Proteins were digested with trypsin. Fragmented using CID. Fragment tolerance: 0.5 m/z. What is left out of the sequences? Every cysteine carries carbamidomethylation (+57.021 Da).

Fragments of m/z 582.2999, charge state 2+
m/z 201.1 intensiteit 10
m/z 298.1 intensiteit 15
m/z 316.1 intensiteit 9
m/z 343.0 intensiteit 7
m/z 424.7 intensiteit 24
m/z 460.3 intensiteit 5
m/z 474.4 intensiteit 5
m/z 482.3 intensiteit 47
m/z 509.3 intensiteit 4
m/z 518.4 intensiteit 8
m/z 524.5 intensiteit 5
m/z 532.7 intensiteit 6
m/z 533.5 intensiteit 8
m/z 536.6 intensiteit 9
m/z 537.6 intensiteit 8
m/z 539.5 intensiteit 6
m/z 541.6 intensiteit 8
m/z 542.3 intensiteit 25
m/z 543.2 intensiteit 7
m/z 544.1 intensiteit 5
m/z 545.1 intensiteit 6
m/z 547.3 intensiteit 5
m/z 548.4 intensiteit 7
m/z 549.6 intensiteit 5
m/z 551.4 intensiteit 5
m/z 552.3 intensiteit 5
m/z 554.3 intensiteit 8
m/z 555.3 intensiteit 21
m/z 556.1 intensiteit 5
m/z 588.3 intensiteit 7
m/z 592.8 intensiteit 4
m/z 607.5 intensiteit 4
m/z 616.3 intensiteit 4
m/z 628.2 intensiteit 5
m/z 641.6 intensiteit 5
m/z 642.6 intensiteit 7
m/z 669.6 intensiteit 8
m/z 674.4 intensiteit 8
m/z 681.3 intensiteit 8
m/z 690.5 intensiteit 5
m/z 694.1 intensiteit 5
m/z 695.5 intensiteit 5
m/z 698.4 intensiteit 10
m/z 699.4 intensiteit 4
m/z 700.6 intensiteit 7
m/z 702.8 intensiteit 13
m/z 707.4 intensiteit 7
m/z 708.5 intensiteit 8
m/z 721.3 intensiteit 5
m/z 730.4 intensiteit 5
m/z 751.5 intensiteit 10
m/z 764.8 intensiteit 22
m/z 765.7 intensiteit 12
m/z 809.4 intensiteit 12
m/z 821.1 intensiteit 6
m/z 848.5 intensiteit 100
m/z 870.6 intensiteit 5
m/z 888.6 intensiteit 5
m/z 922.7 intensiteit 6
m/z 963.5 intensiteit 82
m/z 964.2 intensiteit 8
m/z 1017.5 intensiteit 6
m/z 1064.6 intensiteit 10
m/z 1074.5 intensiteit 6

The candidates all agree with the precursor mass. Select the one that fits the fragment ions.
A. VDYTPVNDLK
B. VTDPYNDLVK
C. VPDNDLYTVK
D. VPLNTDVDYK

(B)
Counting the matched b and y ions gives 5 for A, 13 for B, 4 for C and 5 for D.

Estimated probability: 99%
Fragment annotation: 848.5 (y7) | 963.5 (y8) | 482.3 (y8^2) | 424.7 (y7^2) | 298.1 (b3-H2O) | 751.5 (y6) | 1064.6 (y9) | 201.1 (b2) | 316.1 (b3) | 588.3 (y5) | 1017.5 (b9) | 690.5 (b6) | 474.4 (y4)